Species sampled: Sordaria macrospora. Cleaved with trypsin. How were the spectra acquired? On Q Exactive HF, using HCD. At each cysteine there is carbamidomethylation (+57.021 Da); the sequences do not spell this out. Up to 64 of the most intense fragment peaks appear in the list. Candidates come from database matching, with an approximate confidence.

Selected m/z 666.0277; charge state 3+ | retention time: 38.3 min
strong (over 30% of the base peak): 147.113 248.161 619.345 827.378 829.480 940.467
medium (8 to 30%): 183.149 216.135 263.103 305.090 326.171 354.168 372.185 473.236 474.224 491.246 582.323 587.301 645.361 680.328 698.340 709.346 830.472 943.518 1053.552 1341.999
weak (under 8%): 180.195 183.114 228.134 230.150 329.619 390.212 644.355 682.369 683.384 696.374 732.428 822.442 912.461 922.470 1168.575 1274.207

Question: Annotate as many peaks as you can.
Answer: 147.113 y1, 216.135 int. SK, 228.134 int. LN, 230.150 y2-H2O, 248.161 y2, 326.171 a3, 354.168 b3, 473.236 y4-H2O, 474.224 y4-NH3, 491.246 y4, 582.323 int. PIKQD, 619.345 y5, 680.328 b6-H2O, 698.340 b6, 732.428 y6, 827.378 b7, 829.480 y7, 922.470 b8-H2O, 940.467 b8, 943.518 y8, 1053.552 b9

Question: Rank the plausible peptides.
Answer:
1. (pyro)-QEISKEELLNPIKQDTK (0.99)

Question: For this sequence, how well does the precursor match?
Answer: The deviation from the calculated m/z of 666.0248 is +4.4 ppm.